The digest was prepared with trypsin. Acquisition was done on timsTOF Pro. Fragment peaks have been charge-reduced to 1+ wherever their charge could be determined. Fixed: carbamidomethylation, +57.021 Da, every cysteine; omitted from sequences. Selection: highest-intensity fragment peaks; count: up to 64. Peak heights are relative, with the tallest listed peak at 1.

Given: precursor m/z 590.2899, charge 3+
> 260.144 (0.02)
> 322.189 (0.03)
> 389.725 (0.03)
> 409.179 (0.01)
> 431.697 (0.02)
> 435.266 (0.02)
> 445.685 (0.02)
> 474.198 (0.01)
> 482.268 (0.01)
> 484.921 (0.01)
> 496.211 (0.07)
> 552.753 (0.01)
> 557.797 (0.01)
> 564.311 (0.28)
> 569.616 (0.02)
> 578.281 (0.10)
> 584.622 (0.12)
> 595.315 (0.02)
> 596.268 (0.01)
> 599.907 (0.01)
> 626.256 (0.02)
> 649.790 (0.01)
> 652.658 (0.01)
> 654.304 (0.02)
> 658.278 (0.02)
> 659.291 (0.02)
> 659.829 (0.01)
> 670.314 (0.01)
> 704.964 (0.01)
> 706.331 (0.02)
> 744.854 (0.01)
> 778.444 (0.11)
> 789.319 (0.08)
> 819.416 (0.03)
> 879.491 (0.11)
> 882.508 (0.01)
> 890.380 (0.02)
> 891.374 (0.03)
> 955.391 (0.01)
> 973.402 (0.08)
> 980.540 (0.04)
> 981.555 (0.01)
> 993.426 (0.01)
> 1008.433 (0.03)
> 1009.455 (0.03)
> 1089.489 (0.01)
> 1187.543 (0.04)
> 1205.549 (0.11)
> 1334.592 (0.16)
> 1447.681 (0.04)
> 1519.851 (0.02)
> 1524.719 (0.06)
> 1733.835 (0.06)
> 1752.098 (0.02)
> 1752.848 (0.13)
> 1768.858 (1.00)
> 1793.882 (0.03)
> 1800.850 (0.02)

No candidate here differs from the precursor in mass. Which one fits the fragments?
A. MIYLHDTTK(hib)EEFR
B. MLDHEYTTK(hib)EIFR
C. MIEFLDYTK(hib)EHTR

Select B (MLDHEYTTK(hib)EIFR).

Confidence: highly likely
Ions assigned:
ion	m/z
y2	322.189
y5(2+)	389.725
y3	435.266
b7(2+)	445.685
y7-NH3(2+)	482.268
b8(2+)	496.211
y4	564.311
precursor-NH3(3+)	584.622
b5	626.256
b10-NH3(2+)	659.291
y5	778.444
b6	789.319
y12(2+)	819.416
y6	879.491
b7	890.380
b8-H2O	973.402
y7	980.540
b9-H2O	1187.543
b9	1205.549
b10	1334.592
b11	1447.681
y11	1524.719
precursor	1768.858